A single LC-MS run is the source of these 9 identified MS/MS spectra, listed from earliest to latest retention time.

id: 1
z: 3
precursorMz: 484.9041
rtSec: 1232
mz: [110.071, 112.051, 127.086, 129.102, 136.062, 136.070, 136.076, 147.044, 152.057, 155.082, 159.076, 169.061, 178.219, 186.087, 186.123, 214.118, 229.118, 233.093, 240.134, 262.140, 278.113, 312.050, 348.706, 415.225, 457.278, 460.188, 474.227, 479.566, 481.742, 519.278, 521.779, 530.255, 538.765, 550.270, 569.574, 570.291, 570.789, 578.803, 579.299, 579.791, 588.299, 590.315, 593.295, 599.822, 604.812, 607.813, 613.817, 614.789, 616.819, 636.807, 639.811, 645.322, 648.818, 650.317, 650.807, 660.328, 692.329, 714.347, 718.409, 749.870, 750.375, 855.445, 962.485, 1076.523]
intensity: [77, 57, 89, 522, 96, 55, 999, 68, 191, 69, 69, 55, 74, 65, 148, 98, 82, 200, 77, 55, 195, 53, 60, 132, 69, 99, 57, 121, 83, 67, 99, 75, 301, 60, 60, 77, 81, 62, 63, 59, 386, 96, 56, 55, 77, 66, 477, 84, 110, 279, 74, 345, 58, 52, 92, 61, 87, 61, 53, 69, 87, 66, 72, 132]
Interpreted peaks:
136.076 → immonium Y
186.123 → internal-NV-CO
214.118 → internal-NV
262.140 → y2
278.113 → b2
415.225 → y7-H2O²⁺
457.278 → internal-EKAK
481.742 → y8²⁺
519.278 → y4
530.255 → y9-NH3²⁺
538.765 → y9²⁺
579.299 → y10-H2O²⁺
579.791 → y10-NH3²⁺
588.299 → y10²⁺
590.315 → y5
636.807 → y11-NH3²⁺
645.322 → y11²⁺
660.328 → b11²⁺
718.409 → y6
962.485 → y8
1076.523 → y9
Likeliest peptide: YNVNDEKAKEKD - 0.99
Measured neutral mass: 1451.690 Da

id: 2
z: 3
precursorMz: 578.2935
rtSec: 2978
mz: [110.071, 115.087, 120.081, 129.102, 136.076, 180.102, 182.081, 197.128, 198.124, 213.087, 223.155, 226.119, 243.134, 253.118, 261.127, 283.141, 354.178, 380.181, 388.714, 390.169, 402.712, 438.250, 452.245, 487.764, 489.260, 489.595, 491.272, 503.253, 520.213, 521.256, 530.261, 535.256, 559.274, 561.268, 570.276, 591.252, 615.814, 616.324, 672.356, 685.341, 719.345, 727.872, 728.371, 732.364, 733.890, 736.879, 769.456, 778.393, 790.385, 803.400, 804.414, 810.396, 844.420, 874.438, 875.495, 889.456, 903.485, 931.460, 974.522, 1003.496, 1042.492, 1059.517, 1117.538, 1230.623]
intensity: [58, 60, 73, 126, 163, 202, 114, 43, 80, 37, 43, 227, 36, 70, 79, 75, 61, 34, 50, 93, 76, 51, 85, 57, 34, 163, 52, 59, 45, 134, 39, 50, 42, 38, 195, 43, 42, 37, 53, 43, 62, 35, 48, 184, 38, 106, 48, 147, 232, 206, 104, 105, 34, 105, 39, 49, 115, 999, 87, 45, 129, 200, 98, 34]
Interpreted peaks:
110.071 → immonium H
136.076 → immonium Y
197.128 → b2-CH4SO
261.127 → b2
390.169 → b3
503.253 → b4
520.213 → y5
559.274 → y11²⁺
591.252 → y6
615.814 → y12²⁺
672.356 → y13²⁺
719.345 → y7
727.872 → y14-H2O²⁺
728.371 → y14-NH3²⁺
736.879 → y14²⁺
778.393 → y15-CH4SO²⁺
790.385 → y8
810.396 → y15²⁺
844.420 → b7
889.456 → y9
1003.496 → y10
1117.538 → y11
1230.623 → y12
Likeliest peptide: IM(ox)ELINNVAKAHGGYS - 0.99
Measured neutral mass: 1731.859 Da

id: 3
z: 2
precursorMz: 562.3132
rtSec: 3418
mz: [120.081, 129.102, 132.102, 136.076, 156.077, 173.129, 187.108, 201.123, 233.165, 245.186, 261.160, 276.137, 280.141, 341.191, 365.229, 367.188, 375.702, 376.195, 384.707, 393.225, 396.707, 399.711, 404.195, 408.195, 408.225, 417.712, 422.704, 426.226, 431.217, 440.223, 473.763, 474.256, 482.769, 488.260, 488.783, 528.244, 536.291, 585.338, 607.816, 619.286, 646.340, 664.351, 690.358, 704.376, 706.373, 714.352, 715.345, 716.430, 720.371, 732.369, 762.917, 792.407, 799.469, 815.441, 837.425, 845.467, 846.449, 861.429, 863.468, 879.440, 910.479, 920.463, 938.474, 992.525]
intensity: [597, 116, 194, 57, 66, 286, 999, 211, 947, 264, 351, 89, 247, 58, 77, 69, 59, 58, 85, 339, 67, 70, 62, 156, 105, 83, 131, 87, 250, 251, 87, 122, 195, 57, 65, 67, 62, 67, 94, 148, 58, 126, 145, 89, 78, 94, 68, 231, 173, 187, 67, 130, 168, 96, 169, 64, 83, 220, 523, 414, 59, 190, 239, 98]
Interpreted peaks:
120.081 → immonium F
132.102 → y1
173.129 → internal-SL-CO
201.123 → internal-SL
233.165 → a2
245.186 → y2
261.160 → b2
276.137 → internal-M(ox)K
396.707 → b6²⁺
404.195 → internal-M(ox)KQ
408.195 → b3
431.217 → b7-H2O²⁺
440.223 → b7²⁺
488.783 → y8²⁺
536.291 → b4
646.340 → b5-H2O
664.351 → b5
716.430 → y6
792.407 → b6
799.469 → y7-CH4SO
815.441 → b7-CH4SO
861.429 → b7-H2O
863.468 → y7
879.440 → b7
992.525 → b8
Likeliest peptide: FLM(ox)KQQSLL - 0.99
Measured neutral mass: 1122.612 Da

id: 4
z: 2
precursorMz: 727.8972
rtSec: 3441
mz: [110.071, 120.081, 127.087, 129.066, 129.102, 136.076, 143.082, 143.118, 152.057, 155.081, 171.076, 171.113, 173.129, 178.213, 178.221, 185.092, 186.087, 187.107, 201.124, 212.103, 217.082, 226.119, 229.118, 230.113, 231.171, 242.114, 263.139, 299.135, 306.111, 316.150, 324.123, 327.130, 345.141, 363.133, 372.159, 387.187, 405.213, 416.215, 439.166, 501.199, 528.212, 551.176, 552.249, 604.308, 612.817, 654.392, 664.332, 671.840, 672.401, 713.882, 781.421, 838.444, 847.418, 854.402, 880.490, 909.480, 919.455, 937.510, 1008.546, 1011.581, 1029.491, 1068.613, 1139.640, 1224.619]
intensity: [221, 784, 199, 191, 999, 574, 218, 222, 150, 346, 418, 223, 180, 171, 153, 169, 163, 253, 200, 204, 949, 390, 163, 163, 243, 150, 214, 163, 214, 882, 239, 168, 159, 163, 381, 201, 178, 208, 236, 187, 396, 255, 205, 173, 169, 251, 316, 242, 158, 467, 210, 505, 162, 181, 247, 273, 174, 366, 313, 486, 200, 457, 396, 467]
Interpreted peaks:
217.082 → b2
226.119 → internal-AGP
231.171 → y2
316.150 → b3
387.187 → b4
612.817 → b12²⁺
672.401 → y6
1011.581 → y9
1068.613 → y10
1139.640 → y11
1224.619 → b12
Likeliest peptide: TDVAGPELQNKAVL - 0.90
Measured neutral mass: 1453.780 Da

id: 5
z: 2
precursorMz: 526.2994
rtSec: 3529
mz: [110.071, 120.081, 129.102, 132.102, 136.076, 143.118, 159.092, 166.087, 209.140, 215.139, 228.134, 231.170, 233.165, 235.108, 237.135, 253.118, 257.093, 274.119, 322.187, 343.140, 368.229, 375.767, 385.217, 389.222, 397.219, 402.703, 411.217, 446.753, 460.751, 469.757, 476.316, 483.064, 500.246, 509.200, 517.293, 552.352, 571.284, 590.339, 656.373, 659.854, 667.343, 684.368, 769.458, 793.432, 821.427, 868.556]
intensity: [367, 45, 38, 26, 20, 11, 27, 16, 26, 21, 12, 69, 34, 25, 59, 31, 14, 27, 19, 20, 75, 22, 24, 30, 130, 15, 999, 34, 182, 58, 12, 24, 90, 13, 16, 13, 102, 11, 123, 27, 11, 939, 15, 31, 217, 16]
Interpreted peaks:
110.071 → immonium H
132.102 → y1
209.140 → internal-HV-CO
231.170 → y2
237.135 → internal-HV
322.187 → internal-AIH
368.229 → y3
385.217 → b3
402.703 → b7-NH3²⁺
411.217 → b7²⁺
460.751 → b8²⁺
500.246 → b4
517.293 → precursor-H2O²⁺
552.352 → y5
571.284 → b5
656.373 → a6
667.343 → b6-NH3
684.368 → b6
793.432 → a7
821.427 → b7
Likeliest peptide: RLDDAIHVL - 0.99
Measured neutral mass: 1050.584 Da

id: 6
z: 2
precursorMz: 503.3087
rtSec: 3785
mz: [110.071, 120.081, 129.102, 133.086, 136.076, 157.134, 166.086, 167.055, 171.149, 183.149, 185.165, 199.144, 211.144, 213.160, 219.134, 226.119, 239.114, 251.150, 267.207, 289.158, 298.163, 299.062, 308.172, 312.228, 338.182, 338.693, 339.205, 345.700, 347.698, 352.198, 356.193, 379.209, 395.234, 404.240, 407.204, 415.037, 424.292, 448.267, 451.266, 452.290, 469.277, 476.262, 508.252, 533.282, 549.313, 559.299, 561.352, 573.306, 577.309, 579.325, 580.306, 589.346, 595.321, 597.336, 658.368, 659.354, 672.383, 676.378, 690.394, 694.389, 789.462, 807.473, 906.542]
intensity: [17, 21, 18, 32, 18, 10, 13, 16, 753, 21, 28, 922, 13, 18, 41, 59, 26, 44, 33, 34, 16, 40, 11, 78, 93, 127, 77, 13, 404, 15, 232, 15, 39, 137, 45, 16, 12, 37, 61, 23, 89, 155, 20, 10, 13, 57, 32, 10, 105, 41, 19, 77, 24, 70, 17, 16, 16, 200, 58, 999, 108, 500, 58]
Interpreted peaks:
110.071 → immonium H
171.149 → a2
183.149 → internal-LP-CO
185.165 → internal-VL-CO
199.144 → b2
211.144 → internal-LP
213.160 → internal-VL
219.134 → y2
226.119 → internal-PQ
239.114 → internal-HT
251.150 → internal-IH
312.228 → b3
338.182 → y3-H2O
338.693 → y6-H2O²⁺
339.205 → internal-LPQ
347.698 → y6²⁺
352.198 → internal-IHT
356.193 → y3
379.209 → internal-QIH
395.234 → y7-H2O²⁺
404.240 → y7²⁺
451.266 → y4-H2O
452.290 → internal-LPQI
469.277 → y4
476.262 → internal-PQIH
577.309 → internal-PQIHT
579.325 → y5-H2O
580.306 → y5-NH3
597.336 → y5
676.378 → y6-H2O
694.389 → y6
789.462 → y7-H2O
807.473 → y7
906.542 → y8
Likeliest peptide: VVLPQIHTV - 0.99
Measured neutral mass: 1004.603 Da

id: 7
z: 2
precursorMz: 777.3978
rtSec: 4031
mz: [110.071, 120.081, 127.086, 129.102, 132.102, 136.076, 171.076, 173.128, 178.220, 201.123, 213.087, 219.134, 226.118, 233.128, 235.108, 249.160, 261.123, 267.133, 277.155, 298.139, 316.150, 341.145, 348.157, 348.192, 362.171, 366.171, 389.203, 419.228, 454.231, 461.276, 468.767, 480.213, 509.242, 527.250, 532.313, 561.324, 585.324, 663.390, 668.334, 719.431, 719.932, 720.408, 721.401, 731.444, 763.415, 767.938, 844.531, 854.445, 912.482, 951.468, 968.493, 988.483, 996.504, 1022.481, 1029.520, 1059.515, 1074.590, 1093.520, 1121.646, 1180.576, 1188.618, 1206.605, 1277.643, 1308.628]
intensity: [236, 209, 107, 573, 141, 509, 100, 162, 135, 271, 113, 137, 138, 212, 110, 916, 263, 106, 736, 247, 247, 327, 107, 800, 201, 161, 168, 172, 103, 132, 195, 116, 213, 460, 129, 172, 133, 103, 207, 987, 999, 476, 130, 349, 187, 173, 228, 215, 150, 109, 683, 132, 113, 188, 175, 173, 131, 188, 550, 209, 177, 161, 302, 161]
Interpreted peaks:
132.102 → y1
136.076 → immonium Y
201.123 → y2-H2O
219.134 → y2
249.160 → a2
277.155 → b2
348.157 → y3-H2O
348.192 → b3
366.171 → y3
419.228 → internal-YAIA
461.276 → b4
480.213 → y4
532.313 → b5
668.334 → b12²⁺
731.444 → b7
844.531 → b8
1022.481 → y9
1029.520 → y10-CH4SO
1074.590 → b10
1093.520 → y10
1188.618 → b11
1206.605 → y11
1277.643 → y12
Likeliest peptide: IYAIAKAIDDNM(ox)SL - 0.99
Measured neutral mass: 1552.781 Da

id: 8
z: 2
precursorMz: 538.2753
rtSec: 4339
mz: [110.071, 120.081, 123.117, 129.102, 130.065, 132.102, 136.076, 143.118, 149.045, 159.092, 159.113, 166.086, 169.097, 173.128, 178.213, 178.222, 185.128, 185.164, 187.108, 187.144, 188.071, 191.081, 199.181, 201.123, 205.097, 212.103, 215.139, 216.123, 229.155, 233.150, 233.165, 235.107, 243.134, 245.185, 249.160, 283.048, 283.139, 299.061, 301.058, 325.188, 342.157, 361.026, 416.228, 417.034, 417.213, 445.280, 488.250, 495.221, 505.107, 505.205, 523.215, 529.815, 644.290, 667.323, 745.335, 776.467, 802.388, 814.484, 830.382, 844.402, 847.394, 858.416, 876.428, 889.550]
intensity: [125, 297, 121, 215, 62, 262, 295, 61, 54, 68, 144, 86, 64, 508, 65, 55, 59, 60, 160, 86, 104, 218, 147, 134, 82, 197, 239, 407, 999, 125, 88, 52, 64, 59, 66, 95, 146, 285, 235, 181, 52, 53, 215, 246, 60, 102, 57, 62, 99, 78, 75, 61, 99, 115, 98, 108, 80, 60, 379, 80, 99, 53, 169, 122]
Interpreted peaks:
132.102 → y1
136.076 → immonium Y
229.155 → y2
325.188 → internal-PNI
488.250 → internal-YPNI
495.221 → a6
505.205 → b6-H2O
523.215 → b6
830.382 → b9-NH3
847.394 → b9
Likeliest peptide: SSGGAYPNIPL - 0.90
Measured neutral mass: 1074.536 Da

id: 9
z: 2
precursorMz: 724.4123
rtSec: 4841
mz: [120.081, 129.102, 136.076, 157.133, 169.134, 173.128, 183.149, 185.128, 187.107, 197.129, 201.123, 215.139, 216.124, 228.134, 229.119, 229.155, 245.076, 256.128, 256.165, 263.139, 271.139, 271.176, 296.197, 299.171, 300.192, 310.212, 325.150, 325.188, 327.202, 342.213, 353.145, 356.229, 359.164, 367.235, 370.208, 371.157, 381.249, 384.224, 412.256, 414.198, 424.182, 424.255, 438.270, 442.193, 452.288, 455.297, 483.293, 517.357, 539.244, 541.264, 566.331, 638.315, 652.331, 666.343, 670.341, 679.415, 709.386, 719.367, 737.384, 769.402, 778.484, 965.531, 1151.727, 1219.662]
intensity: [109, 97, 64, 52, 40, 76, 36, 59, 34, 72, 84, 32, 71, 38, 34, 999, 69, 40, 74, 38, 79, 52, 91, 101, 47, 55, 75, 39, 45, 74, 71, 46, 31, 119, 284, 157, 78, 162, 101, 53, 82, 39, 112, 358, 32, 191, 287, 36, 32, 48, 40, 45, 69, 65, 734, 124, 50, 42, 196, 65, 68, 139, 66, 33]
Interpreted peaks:
157.133 → a2
169.134 → internal-VP-CO
185.128 → b2
197.129 → internal-VP
228.134 → internal-AGV
229.155 → y2
256.128 → internal-PGT
256.165 → b3
296.197 → internal-VPV
299.171 → internal-AAGV
300.192 → y3
325.188 → internal-AGVP
327.202 → b4
356.229 → a5
371.157 → internal-PGTD
384.224 → b5
442.193 → internal-PGTDA
455.297 → a6
483.293 → b6
539.244 → internal-PGTDAP
652.331 → y7-H2O
670.341 → y7
679.415 → b8
769.402 → y8
778.484 → b9
965.531 → y10
1219.662 → b14
Likeliest peptide: AIAAGVPVVPGTDAPI - 0.99
Measured neutral mass: 1446.810 Da

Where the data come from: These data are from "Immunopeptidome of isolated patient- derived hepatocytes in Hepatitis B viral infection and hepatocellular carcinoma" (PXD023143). Material from Homo sapiens was analysed. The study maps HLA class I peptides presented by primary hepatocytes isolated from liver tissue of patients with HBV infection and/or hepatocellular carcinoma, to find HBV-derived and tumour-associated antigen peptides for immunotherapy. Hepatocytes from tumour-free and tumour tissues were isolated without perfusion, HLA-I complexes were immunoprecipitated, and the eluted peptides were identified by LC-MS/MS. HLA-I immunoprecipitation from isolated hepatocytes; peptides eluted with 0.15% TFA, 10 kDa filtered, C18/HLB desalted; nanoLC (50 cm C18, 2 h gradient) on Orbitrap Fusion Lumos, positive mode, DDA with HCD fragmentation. Experimental condition: extract: HLA-I bound peptides (immunoprecipitation). The peptides were not produced by a protease digestion step. Measured on Orbitrap Fusion Lumos (HCD).